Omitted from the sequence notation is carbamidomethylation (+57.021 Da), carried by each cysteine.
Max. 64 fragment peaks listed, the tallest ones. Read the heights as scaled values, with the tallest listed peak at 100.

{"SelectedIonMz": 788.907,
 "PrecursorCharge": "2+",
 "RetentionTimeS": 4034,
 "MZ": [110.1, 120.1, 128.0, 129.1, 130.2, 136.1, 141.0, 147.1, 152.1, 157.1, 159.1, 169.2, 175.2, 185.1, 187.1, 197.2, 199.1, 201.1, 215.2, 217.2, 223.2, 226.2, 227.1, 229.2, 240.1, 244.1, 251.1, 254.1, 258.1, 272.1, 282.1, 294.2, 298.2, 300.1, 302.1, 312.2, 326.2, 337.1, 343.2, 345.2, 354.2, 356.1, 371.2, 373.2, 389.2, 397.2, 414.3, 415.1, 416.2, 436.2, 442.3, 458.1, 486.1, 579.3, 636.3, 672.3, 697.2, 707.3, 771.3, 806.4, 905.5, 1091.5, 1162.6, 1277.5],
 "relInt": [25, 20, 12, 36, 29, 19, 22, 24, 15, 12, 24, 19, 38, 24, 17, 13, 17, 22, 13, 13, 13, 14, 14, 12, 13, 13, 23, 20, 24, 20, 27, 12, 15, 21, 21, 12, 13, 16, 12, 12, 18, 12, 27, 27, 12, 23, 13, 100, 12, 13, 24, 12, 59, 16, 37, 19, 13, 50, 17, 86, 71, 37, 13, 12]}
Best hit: [+42.0106]-AWDAWVVAGHAPVR 0.85
Explained intensity: 54%; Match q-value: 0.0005; Neutral mass: 1575.799 Da; Order not shown by the fragments: A1-W2, P12-V13
Peak labels: 175.2 (y1), 371.2 (y3), 442.3 (y4), 579.3 (y5), 636.3 (y6), 707.3 (y7), 806.4 (y8), 905.5 (y9), 1091.5 (y10), 1162.6 (y11), 300.1 (b2), 415.1 (b3), 486.1 (b4), 672.3 (b5), 771.3 (b6), 157.1 (y1-H2O), 282.1 (b2-H2O), 397.2 (b3-H2O), 272.1 (a2), 458.1 (a4), 354.2 (y3-NH3 or y7++), 110.1 (imm H), 159.1 (imm W), 416.2 (b3 isotope)

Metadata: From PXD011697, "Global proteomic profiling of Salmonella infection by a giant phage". The sample originates from Salmonella phage SPN3US. The sample: material: cells; medium: M9CA medium with glucose. Protein cleavage by trypsin. The data come from Orbitrap Fusion Lumos. Fragment m/z values are accurate only to about 0.5.